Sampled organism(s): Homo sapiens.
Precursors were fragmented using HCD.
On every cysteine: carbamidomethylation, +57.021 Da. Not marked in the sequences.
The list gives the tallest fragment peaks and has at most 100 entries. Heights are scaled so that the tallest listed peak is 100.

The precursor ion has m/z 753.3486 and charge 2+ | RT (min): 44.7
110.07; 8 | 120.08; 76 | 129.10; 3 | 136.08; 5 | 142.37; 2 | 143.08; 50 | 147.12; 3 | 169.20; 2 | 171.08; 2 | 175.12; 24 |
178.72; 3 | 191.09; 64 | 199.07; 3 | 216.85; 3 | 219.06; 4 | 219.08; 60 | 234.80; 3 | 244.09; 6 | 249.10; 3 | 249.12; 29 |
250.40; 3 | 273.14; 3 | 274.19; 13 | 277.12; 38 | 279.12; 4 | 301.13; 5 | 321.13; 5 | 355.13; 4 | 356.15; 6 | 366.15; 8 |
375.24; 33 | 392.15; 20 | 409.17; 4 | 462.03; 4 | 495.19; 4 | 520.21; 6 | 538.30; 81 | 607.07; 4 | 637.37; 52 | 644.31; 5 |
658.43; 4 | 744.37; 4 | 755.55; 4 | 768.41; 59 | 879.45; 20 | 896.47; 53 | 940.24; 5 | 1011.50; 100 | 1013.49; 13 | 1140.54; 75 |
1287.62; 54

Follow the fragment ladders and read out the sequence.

The neutral mass is 1504.683 Da for the 2+ precursor at m/z 753.3486.

For the y series, read from the C-terminus and start from water plus a proton (19.018):
y1 175.12: +156.10 = R
y2 274.19: +99.07 = V
y3 375.24: +101.05 = T
y4 538.30: +163.06 = Y
y5 637.37: +99.07 = V
y6 768.41: +131.04 = M
y7 896.47: +128.06 = Q
y8 1011.50: +115.03 = D
y9 1140.54: +129.04 = E
y10 1287.62: +147.08 = F
The last y ion falls 218.07 short of MH+, which corresponds to a gap (could be A + M(+15.99), or M + S, in either order)

We read the b series from the N-terminus, starting from a proton (1.007):
b2 219.08: +218.07 = a gap (could be A + M(+15.99), or M + S, in either order)
b3 366.15: +147.07 = F
b4 495.19: +129.04 = E

What the steps support is {218.07}FEDQMVYTVR; they leave the rest open.

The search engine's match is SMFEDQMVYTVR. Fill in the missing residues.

218.07 Da is SM, whose residues add up to 218.073.
The whole peptide comes to 1504.669 Da, against 1504.683 measured.

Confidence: 99%
Matched peaks:
immonium F 120.08
immonium Y 136.08
y1 175.12
a2 191.09
b2 219.08
int(DQ) 244.09
int(FE-CO) 249.12
y2 274.19
int(FE) 277.12
int(MF) 279.12
b3 366.15
y3 375.24
int(FED) 392.15
b4 495.19
int(FEDQ) 520.21
y4 538.30
y5 637.37
y10++ 644.31
y6 768.41
y7-NH3 879.45
y7 896.47
y8 1011.50
y9 1140.54
y10 1287.62